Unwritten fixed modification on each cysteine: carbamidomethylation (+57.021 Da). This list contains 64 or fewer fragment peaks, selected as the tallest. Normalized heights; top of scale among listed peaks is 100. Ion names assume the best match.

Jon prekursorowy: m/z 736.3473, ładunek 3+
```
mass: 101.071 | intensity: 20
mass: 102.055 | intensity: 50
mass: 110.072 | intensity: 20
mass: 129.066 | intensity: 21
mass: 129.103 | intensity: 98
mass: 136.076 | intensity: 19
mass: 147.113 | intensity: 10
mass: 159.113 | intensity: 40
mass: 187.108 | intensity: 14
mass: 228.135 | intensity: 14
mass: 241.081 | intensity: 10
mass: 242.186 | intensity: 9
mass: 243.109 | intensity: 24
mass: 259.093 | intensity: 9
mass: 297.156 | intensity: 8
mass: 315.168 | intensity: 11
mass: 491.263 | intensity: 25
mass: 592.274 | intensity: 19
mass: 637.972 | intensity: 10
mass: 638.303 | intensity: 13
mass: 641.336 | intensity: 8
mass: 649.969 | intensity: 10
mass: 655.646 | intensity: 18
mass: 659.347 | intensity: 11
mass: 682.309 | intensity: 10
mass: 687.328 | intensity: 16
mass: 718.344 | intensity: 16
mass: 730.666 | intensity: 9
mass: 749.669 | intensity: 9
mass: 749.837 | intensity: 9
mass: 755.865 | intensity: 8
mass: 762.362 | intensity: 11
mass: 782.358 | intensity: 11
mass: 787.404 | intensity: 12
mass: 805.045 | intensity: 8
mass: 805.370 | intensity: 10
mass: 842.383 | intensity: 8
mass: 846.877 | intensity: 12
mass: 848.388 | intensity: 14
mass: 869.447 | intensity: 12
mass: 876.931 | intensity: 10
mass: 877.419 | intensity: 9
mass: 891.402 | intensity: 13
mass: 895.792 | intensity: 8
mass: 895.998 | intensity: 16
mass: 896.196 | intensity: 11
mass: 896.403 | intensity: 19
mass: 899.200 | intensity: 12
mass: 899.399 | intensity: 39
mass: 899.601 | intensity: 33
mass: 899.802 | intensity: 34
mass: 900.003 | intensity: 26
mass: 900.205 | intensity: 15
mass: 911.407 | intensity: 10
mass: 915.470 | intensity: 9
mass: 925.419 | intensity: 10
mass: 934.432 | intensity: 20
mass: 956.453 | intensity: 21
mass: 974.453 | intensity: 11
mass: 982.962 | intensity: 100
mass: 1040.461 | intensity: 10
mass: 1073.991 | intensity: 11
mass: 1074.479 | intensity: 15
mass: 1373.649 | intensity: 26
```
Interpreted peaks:
147.113	y1
659.347	y5
787.404	y6
915.470	y7
1373.649	y11
687.328	y11(2+)
755.865	y12(2+)
876.931	y14(2+)
934.432	y15(2+)
982.962	y16(2+)
655.646	y16(3+)
129.066	b2
243.109	b3
129.103	y1-H2O
925.419	y15-H2O(2+)
974.453	y16-NH3(2+)
101.071	a2
730.666	p-NH3(3+)
592.274	PDIEH internal
102.055	imm E
110.072	imm H
Leading candidate: AGNPDIEHPETMQQQQQQK
Estimated probability: 0.99
Modified residues: none; Calculated monoisotopic mass: 2206.0073 Da; Error: +5.8 ppm; Backbone bonds with an ion: 10 of 18; Observed mass: 2206.020 Da; Peptide ends: one end was not made by the enzyme; Order taken from the database: A1-G2, I6-E7, P9-M12

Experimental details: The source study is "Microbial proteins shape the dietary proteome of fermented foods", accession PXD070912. Sample conditions: material: tempeh; extract: SDS lysate, S-Trap tryptic peptides. Protease used: trypsin. Instrument and fragmentation method: Orbitrap Exploris 480, HCD.